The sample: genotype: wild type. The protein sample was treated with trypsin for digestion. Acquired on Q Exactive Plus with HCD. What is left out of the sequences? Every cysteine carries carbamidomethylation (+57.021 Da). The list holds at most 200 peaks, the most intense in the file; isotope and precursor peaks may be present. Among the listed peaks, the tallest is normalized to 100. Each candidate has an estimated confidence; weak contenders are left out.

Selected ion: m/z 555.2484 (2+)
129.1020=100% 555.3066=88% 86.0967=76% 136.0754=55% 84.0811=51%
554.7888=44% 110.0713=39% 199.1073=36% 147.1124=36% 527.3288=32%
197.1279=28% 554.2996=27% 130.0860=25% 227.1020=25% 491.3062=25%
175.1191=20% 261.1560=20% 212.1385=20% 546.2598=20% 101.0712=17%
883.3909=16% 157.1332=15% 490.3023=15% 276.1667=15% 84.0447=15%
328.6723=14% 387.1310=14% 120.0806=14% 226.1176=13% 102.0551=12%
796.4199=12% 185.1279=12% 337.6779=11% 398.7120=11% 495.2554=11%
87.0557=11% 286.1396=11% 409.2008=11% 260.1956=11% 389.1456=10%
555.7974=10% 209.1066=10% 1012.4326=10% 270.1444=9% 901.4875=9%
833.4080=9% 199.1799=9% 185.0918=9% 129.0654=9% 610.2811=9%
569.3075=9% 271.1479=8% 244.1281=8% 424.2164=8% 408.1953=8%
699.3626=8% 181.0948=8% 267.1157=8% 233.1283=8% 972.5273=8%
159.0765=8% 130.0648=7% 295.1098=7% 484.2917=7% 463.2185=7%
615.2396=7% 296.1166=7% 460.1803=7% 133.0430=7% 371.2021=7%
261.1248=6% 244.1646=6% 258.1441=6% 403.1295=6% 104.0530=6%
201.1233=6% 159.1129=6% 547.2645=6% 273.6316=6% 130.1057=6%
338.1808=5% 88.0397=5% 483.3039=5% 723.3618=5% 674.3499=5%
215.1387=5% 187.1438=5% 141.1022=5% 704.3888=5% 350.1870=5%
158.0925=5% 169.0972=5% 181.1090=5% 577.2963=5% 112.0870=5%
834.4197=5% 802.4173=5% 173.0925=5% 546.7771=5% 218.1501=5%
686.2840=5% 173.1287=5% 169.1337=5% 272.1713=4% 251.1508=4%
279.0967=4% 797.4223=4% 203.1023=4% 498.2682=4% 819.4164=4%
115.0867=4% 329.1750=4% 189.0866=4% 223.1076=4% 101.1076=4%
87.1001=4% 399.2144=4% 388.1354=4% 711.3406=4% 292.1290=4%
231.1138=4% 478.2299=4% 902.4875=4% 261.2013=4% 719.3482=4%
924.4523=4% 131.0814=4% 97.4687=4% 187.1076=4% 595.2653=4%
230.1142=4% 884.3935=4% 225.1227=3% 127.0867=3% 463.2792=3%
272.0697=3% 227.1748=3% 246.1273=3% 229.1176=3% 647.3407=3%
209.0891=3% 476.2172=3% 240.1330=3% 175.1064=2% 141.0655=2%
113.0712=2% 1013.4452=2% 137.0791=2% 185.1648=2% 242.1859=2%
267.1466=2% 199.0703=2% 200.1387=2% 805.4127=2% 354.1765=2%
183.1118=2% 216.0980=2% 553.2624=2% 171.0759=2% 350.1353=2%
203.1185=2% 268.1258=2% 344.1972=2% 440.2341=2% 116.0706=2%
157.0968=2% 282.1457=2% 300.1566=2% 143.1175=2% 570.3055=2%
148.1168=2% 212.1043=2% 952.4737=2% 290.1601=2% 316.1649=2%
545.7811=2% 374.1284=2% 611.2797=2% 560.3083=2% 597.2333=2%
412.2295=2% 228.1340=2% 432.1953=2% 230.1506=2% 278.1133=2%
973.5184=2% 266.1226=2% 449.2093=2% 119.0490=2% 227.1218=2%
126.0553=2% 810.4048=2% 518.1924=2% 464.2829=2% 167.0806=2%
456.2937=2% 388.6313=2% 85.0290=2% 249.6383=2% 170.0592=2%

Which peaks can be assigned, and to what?
mz,ion
84.0447,Imm-E-H2O
84.0811,Imm-K-NH3
86.0967,Imm-L/I
87.0557,Imm-N
87.1001,Imm-L/I isotope
88.0397,Imm-D
101.1076,Imm-K
102.0551,Imm-E
129.1020,y_1-H2O
130.0860,y_1-NH3
130.1057,y_1-H2O isotope
133.0430,Imm-C(cam)
136.0754,Imm-Y
137.0791,Imm-Y isotope
147.1124,y_1
148.1168,y_1 isotope
199.1073,a_2
209.0891,b_2-H2O
227.1020,b_2
244.1281,y_2-NH3
261.1560,y_2
300.1566,internal-LDA
350.1353,internal-DAY
387.1310,b_3
388.1354,b_3 isotope
389.1456,internal-CLD
424.2164,y_3
460.1803,internal-CLDA
463.2185,internal-LDAY
478.2299,y_4-NH3
495.2554,y_4
518.1924,internal-ECLD
597.2333,b_5-H2O
610.2811,y_5
611.2797,y_5 isotope
615.2396,b_5
686.2840,b_6
723.3618,y_6
883.3909,y_7
884.3935,y_7 isotope
1012.4326,y_8

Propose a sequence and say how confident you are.
PECLDAYNK
Confidence: 99%
Runners-up: none in contention

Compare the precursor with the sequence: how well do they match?
Compared with the calculated m/z (555.2502), the error amounts to -3.3 ppm.